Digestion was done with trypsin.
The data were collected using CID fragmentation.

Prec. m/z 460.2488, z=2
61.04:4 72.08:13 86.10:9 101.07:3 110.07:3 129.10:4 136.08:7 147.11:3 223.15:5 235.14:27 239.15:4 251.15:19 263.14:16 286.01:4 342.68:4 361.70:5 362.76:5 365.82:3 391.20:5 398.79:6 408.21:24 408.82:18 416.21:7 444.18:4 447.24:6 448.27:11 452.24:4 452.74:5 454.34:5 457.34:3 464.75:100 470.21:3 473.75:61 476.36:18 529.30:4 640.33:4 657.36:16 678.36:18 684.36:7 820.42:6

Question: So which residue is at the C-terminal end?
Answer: The residue is lysine (K).

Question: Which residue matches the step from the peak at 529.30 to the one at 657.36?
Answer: Spacing 128.06 -> glutamine (Q), residue mass 128.06.

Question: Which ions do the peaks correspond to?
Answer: y1 = 147.11 | y4 = 416.21 | y5 = 529.30 | y6 = 657.36 | y7 = 820.42 | b2 = 263.14 | b3 = 391.20 | y1-H2O = 129.10 | y6-NH3 = 640.33 | a2 = 235.14 | imm V = 72.08 | imm L/I = 86.10 | imm Q = 101.07 | imm Y = 136.08

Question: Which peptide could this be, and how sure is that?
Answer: VYQLPDGK - near certain, 99%

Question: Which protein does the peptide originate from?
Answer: Actin related protein T3 (ACTRT3, A0A3Q2HJJ5), residues 236 to 243.

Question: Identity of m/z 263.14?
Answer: The ion b2 gives the peak at m/z 263.14; it corresponds to the first 2 residues (VY), charge 1+.

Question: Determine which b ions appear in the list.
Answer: b2 and b3.